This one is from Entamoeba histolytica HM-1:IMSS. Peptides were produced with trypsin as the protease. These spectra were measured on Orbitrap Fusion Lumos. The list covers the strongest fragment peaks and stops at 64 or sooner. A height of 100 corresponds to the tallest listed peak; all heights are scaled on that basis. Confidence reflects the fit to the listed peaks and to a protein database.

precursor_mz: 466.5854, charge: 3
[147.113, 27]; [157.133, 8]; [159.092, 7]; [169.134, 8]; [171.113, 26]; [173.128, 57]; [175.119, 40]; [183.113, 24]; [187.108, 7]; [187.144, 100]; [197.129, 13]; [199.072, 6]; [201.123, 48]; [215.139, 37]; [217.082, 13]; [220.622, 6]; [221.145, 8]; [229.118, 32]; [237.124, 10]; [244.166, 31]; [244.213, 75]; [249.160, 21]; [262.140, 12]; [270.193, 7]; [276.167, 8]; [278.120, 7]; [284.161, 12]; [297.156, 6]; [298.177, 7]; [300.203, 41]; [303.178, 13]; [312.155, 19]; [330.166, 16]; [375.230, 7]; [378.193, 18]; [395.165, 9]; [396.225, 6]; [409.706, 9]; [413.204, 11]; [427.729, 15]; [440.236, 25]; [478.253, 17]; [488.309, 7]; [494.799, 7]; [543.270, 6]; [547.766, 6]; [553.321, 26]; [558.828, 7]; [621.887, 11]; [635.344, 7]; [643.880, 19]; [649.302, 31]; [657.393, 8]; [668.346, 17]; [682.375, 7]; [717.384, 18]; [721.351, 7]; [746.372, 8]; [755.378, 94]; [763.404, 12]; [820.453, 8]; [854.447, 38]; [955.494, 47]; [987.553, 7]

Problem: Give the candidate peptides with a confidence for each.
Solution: LDTLTVSDIHQR (0.99)

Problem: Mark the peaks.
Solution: 175.119 y1 +R | 303.178 y2 +Q | 440.236 y3 +H | 220.622 y3 2+ | 553.321 y4 +I | 668.346 y5 +D | 755.378 y6 +S | 378.193 y6 2+ | 854.447 y7 +V | 427.729 y7 2+ | 955.494 y8 +T | 478.253 y8 2+ | 229.118 b2 +LD | 330.166 b3 +T | 312.155 b3-H2O | 201.123 a2

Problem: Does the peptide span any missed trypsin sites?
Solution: Zero.